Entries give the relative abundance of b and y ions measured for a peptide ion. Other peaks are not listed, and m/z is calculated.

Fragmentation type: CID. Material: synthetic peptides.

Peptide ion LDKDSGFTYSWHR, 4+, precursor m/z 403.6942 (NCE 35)
(500.23, 999) y12+++
(425.20, 280) y6++
(461.89, 220) y11+++
(374.68, 140) y5++
(498.26, 120) y3
(382.18, 100) b7++
(332.83, 70) y7+++
(585.29, 70) y4
(175.12, 50) y1
(527.25, 50) y8++
(628.28, 50) y10++
(283.80, 40) y6+++
(312.18, 40) y2
(229.12, 30) b2
(308.65, 30) b6++
(616.29, 30) b6
(249.63, 20) y3++
(293.15, 20) y4++
(351.83, 20) y8+++
(419.19, 20) y10+++
(559.27, 20) b5
(570.76, 20) y9++
(280.14, 10) b5++
(357.21, 10) b3
(380.85, 10) y9+++
(472.24, 10) b4
(479.89, 10) b12+++
(557.76, 10) b10++
(748.35, 10) y5
(763.36, 10) b7

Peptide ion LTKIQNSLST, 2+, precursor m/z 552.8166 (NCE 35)
(493.29, 999) b9++
(898.54, 949) b8
(649.32, 599) y6
(584.38, 579) b5
(456.32, 420) b4
(521.26, 420) y5
(207.10, 360) y2
(890.49, 350) y8
(698.42, 290) b6
(985.57, 240) b9
(762.40, 210) y7
(343.23, 190) b3
(449.77, 180) b8++
(785.45, 170) b7
(215.14, 130) b2
(407.21, 130) y4
(496.27, 70) y9++
(991.54, 60) y9
(320.18, 40) y3
(393.23, 40) b7++
(445.75, 30) y8++
(292.69, 20) b5++
(349.71, 20) b6++

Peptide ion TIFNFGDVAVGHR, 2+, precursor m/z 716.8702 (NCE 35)
(609.80, 999) y11++
(810.42, 519) y8
(369.20, 250) y3
(957.49, 220) y9
(539.30, 210) y5
(638.37, 210) y6
(1071.53, 170) y10
(1218.60, 170) y11
(468.27, 120) y4
(536.27, 100) y10++
(623.32, 100) b5
(753.40, 80) y7
(795.37, 70) b7
(894.44, 60) b8
(479.25, 50) y9++
(1064.54, 50) b10
(1258.62, 50) b12
(312.18, 30) y2
(476.25, 30) b4
(666.35, 30) y12++
(965.47, 30) b9
(215.14, 20) b2
(362.21, 20) b3
(680.34, 20) b6

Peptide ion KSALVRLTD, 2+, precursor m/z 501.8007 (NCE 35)
(874.50, 999) y8
(787.47, 370) y7
(603.35, 200) y5
(435.28, 190) b8++
(716.43, 160) y6
(216.13, 30) b2
(400.26, 30) b4
(655.42, 30) b6
(235.09, 20) y2
(384.76, 20) b7++
(768.51, 20) b7
(328.22, 10) b6++

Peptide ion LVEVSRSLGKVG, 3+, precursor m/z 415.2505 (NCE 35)
(516.30, 999) y10++
(213.16, 130) b2
(565.83, 120) y11++
(451.77, 110) y9++
(402.24, 40) y8++
(342.20, 30) b3
(358.72, 20) y7++
(360.22, 20) y4
(386.22, 20) b7++
(441.27, 10) b4
(535.32, 10) b10++
(560.34, 10) y6
(584.86, 10) b11++
(716.44, 10) y7

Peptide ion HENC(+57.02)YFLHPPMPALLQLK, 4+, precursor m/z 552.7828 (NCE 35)
(713.81, 999) b11++
(391.76, 619) y7++
(797.85, 310) b13++
(599.76, 190) b9++
(614.42, 190) y5
(501.34, 160) y4
(782.51, 160) y7
(752.94, 150) y13++
(532.24, 110) b13+++
(508.56, 80) b12+++
(854.39, 80) b14++
(648.28, 70) b10++
(685.46, 70) y6
(432.53, 60) b10+++
(502.30, 50) y13+++
(541.18, 50) b4
(607.63, 40) b15+++
(679.40, 40) y12++
(307.72, 30) y5++
(352.63, 30) b5++
(388.26, 30) y3
(476.21, 30) b11+++
(569.93, 30) b14+++
(704.25, 20) b5
(426.16, 10) b6++

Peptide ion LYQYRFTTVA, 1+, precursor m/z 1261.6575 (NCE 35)
(1172.61, 999) b9
(724.38, 539) b5
(1073.54, 320) b8
(985.51, 150) y8
(857.45, 120) y7
(871.45, 110) b6
(972.49, 80) b7
(405.21, 70) b3
(568.28, 50) b4
(694.39, 50) y6
(1148.57, 50) y9
(538.29, 20) y5

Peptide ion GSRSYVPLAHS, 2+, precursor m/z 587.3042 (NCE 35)
(931.50, 999) b9
(558.79, 759) y10++
(534.78, 739) b10++
(650.33, 500) b6
(524.28, 360) y5
(860.46, 290) b8
(551.26, 150) b5
(243.11, 130) y2
(466.25, 100) b9++
(314.15, 60) y3
(427.23, 60) y4
(374.19, 50) b7++
(430.73, 50) b8++
(623.35, 40) y6
(312.18, 30) y6++
(325.67, 20) b6++
(388.19, 20) b4
(437.23, 20) y8++
(515.28, 20) y9++
(747.38, 20) b7
(786.41, 20) y7
(873.45, 20) y8

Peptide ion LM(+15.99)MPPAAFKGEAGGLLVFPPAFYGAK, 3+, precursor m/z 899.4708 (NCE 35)
(850.45, 999) y8
(997.51, 460) y9
(1096.58, 240) y10
(923.98, 200) b18++
(1153.12, 150) y23++
(800.91, 130) b16++
(744.37, 110) b15++
(1209.67, 90) y11
(1211.62, 70) b23++
(1218.64, 70) y24++
(728.35, 60) b7
(875.42, 60) b8
(818.94, 50) y16++
(657.31, 40) b6
(392.17, 30) b3
(425.73, 30) y8++
(753.39, 30) y7
(754.42, 30) y15++
(972.51, 30) b19++
(1021.04, 30) b20++
(1104.60, 30) y22++
(605.34, 20) y11++
(687.83, 20) b14++
(911.50, 20) y18++
(985.03, 20) y19++
(1189.57, 20) b11
(1275.65, 20) b25++
(585.30, 10) y5
(690.39, 10) y13++
(847.45, 10) y17++
(1003.51, 10) b9
(1056.07, 10) y21++
(1056.55, 10) b21++
(1060.53, 10) b10
(1130.09, 10) b22++
(1260.61, 10) b12
(1487.74, 10) b15

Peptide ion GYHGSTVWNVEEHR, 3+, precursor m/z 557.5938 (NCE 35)
(657.32, 999) y11++
(570.26, 832) y4
(669.33, 450) y5
(485.23, 416) y7++
(702.32, 400) b7
(725.84, 366) y12++
(783.37, 366) y6
(441.22, 283) y3
(501.73, 266) b9++
(748.83, 266) b13++
(312.18, 183) y2
(392.19, 183) y6++
(1002.44, 183) b9
(358.15, 166) b3
(335.17, 150) y5++
(502.20, 150) b5
(888.40, 150) b8
(628.80, 100) y10++
(444.70, 83) b8++
(969.45, 83) y7
(534.76, 67) y8++
(175.12, 50) y1
(251.61, 50) b5++
(585.29, 50) y9++
(603.25, 50) b6
(221.09, 33) b2
(285.64, 33) y4++
(302.13, 33) b6++
(415.17, 33) b4
(680.30, 33) b12++
(1101.51, 17) b10

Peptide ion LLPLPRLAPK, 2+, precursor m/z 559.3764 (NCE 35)
(446.29, 999) y8++
(891.58, 170) y8
(681.44, 70) y6
(874.59, 40) b8
(502.83, 30) y9++
(227.18, 20) b2
(244.17, 20) y2
(437.31, 10) b4
(437.80, 10) b8++

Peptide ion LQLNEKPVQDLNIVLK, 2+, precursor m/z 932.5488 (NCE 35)
(1138.68, 999) y10
(811.98, 390) y14++
(753.42, 190) b13++
(1266.78, 190) y11
(699.48, 180) y6
(1165.62, 180) b10
(598.32, 140) b5
(726.41, 130) b6
(696.88, 80) b12++
(859.50, 80) b15++
(586.39, 70) y5
(755.44, 70) y13++
(1604.90, 70) b14
(359.27, 60) y3
(1505.83, 50) b13
(355.23, 40) b3
(569.85, 40) y10++
(876.01, 40) y15++
(922.54, 40) b8
(1395.82, 40) y12
(1622.95, 40) y14
(469.28, 30) b4
(525.80, 30) b9++
(633.89, 30) y11++
(814.50, 30) y7
(823.47, 30) b7
(1041.63, 30) y9
(1050.59, 30) b9
(1278.71, 30) b11
(472.35, 20) y4
(583.31, 20) b10++
(698.41, 20) y12++
(942.56, 20) y8
(1392.75, 20) b12
(1509.86, 20) y13
(1717.98, 20) b15
(639.86, 10) b11++

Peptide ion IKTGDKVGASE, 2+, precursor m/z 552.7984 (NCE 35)
(863.41, 999) y9
(242.19, 260) b2
(762.36, 240) y8
(496.26, 140) y10++
(590.31, 80) y6
(870.50, 80) b9
(515.28, 70) b5
(343.23, 60) b3
(479.27, 60) b10++
(742.45, 50) b7
(235.09, 40) y2
(705.34, 40) y7
(462.22, 30) y5
(363.15, 20) y4
(435.76, 20) b9++
(643.38, 20) b6
(799.47, 10) b8
(957.54, 10) b10

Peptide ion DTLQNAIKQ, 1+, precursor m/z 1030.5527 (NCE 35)
(643.30, 999) b6
(756.39, 609) b7
(915.53, 400) y8
(573.34, 160) y5
(814.48, 100) y7
(459.29, 70) y4
(572.27, 70) b5
(701.39, 70) y6
(388.26, 60) y3
(884.48, 60) b8
(330.17, 30) b3
(458.22, 30) b4